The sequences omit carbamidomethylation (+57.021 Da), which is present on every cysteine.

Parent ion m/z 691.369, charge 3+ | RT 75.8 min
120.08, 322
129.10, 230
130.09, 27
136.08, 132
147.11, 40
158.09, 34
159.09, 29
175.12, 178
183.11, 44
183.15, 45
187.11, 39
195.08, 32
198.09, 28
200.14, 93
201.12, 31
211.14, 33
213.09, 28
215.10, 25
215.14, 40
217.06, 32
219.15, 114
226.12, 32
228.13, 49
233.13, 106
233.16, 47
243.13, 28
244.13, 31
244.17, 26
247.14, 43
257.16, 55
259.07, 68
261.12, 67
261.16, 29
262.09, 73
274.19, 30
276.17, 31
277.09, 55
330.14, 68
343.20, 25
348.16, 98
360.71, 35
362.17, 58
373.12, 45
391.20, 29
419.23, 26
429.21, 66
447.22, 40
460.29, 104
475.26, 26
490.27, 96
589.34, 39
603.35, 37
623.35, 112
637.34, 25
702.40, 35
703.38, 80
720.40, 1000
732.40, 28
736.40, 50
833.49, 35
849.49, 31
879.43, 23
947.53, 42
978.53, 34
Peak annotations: 175.12 is y1, 274.19 is y2, 460.29 is y4, 623.35 is y5, 720.40 is y6, 360.71 is y6²⁺, 833.49 is y7, 947.53 is y8, 247.14 is b2, 490.27 is b4, 589.34 is b5, 736.40 is b6, 849.49 is b7, 978.53 is b8, 158.09 is y1-NH3, 257.16 is y2-NH3, 702.40 is y6-H2O, 703.38 is y6-NH3, 219.15 is a2, 183.15 is int(IP-CO), 187.11 is int(SV), 200.14 is int(NI-CO), 211.14 is int(IP), 215.10 is int(DV), 215.14 is int(LE-CO), 228.13 is int(NI), 233.13 is int(PY-CO), 233.16 is int(FL-CO), 243.13 is int(LE), 244.13 is int(KD), 259.07 is int(EM[Oxidation]-H2O), 261.12 is int(PY), 261.16 is int(FL), 262.09 is int(M[Oxidation]N), 276.17 is int(FK), 277.09 is int(EM[Oxidation]), 330.14 is int(PYS-H2O), 343.20 is int(KDV), 348.16 is int(PYS), 362.17 is int(DVF), 391.20 is int(FKD), 475.26 is int(DVFL), 120.08 is immonium F, 136.08 is immonium Y
Call: VFKDVFLEM[Oxidation]NIPYSVVR
Probability correct: 99%
Molecular formula: C97H150N22O26S
Cleavages seen: 13 of 16
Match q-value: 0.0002
Order not fixed by the main ion series: V1-F2, K3-D4, S14-V15

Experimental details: Digest: trypsin. Which instrument? Q Exactive.